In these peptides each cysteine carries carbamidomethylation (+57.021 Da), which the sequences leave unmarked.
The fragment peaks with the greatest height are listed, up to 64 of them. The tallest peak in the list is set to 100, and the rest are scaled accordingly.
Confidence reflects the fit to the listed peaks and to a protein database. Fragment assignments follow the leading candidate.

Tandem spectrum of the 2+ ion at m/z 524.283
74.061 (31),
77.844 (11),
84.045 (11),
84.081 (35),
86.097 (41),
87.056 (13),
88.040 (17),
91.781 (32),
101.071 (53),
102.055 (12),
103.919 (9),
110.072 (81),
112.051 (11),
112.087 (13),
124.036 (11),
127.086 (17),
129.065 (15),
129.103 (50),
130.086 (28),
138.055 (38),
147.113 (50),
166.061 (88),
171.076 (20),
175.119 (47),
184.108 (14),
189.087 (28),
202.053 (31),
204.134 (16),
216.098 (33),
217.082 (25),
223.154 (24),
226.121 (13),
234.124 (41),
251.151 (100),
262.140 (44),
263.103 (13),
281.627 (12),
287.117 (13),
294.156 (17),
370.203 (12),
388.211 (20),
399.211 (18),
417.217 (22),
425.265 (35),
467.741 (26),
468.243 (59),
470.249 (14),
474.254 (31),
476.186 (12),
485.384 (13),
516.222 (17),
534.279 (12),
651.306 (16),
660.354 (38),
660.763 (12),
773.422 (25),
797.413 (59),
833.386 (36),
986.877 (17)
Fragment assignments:
147.113	y1
262.140	y2
660.354	y6
797.413	y7
399.211	y7^2
467.741	y8^2
251.151	b2
388.211	b3
129.103	y1-H2O
130.086	y1-NH3
370.203	b3-H2O
223.154	a2
294.156	internal-HGV
84.045	imm E-H2O
84.081	imm K-NH3
86.097	imm L/I
88.040	imm D
102.055	imm E
110.072	imm H
Top hit: IHHGVIEDK [99%]
Molecular formula: C46H74N14O14
Calculated mass: 1046.5509 Da
Explained intensity: 41%
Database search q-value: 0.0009
Measured neutral mass: 1046.551 Da
Residues whose order the peaks leave open: G4-E7

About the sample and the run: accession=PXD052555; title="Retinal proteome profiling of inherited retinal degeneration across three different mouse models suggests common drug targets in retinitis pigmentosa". The biological material was derived from Mus musculus. Experimental condition: material: retina; genotype: wild type; health: healthy; time: postnatal day 38; setting: dark rearing to postnatal day 28, then cyclic light rearing for 9 days; sex: female. The protein sample was treated with trypsin for digestion. The instrument in this experiment was Q Exactive; ions were fragmented by HCD.